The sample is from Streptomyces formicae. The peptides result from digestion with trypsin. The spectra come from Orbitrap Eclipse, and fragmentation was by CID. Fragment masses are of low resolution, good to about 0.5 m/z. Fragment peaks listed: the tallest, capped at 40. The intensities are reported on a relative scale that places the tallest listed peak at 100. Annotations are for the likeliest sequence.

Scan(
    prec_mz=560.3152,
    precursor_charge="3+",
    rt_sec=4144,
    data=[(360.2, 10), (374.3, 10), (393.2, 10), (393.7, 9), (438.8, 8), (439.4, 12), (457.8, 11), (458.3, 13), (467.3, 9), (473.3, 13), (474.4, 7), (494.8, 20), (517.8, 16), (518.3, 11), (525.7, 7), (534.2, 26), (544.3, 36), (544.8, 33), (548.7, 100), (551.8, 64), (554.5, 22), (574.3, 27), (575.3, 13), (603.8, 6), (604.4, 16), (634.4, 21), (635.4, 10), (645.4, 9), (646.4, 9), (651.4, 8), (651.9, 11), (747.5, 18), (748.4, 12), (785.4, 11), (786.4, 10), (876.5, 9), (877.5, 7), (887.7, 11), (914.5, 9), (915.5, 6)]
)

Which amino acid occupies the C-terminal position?
R = arginine.

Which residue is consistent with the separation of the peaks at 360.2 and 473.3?
The gap is 113.1, which matches leucine or isoleucine (L/I), residue mass 113.1.

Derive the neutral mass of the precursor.
First m/z − 1.00728, then × 3: 1677.924 Da.

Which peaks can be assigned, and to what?
y3 at 360.2, y4 at 473.3, b7++ at 517.8, b8-H2O++ at 544.3, precursor-H2O+++ at 554.5, y5 at 574.3, y5 isotope at 575.3, b9++ at 603.8, b3 at 634.4, b3 isotope at 635.4, y6 at 645.4, b10-H2O++ at 651.4, b4 at 747.5, b5 at 876.5, b5 isotope at 877.5

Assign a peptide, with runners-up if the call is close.
(tmtpro)-TDLLEGTATINAR
Match probability: 99%

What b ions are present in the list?
b3, b4, b5, b7 and b9.

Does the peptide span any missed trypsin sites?
None.